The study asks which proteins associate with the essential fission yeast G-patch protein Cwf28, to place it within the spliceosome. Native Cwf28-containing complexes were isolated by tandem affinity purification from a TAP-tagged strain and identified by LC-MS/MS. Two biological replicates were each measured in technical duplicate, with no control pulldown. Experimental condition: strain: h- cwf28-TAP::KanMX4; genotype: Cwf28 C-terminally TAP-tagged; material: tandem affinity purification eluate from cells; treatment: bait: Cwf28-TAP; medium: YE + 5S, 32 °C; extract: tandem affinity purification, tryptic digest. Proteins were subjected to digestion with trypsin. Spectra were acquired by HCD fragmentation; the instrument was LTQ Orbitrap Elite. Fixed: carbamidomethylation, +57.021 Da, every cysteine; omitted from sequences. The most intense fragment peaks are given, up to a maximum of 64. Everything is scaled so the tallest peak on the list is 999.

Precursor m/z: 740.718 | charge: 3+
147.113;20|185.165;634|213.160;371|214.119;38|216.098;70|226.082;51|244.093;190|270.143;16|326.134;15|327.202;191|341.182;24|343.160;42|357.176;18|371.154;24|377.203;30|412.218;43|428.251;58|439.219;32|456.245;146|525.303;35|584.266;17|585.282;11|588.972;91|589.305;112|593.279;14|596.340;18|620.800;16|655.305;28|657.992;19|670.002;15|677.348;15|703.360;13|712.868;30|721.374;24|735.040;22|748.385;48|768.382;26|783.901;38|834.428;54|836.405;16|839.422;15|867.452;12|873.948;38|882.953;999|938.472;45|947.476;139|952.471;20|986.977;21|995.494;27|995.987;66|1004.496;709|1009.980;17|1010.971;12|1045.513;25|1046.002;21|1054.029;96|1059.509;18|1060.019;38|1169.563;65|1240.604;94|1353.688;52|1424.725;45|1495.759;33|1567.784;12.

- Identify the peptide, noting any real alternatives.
  IVNEPTAAAIAYGLDKTDTEK [99%]

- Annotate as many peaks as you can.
  y1 147.113 | a2 185.165 | b2 213.160 | VN internal 214.119 | NE-CO internal 216.098 | NE-H2O internal 226.082 | NE internal 244.093 | PTA internal 270.143 | b3 327.202 | PTAA internal 341.182 | VNE internal 343.160 | y3 377.203 | PTAAA internal 412.218 | a4 428.251 | b4-NH3 439.219 | b4 456.245 | PTAAAI internal 525.303 | y10++ 585.282 | y5 593.279 | y11++ 620.800 | y19+++ 670.002 | y12++ 677.348 | y6-H2O 703.360 | y13++ 712.868 | y6 721.374 | precursor-NH3+++ 735.040 | y14++ 748.385 | y15++ 783.901 | y16++ 834.428 | y7 836.405 | b9 867.452 | y17-H2O++ 873.948 | y17++ 882.953 | y18-H2O++ 938.472 | y18++ 947.476 | y19-H2O++ 995.494 | y19-NH3++ 995.987 | y19++ 1004.496 | y20-NH3++ 1045.513 | y20++ 1054.029 | y10 1169.563 | y11 1240.604 | y12 1353.688 | y13 1424.725 | y14 1495.759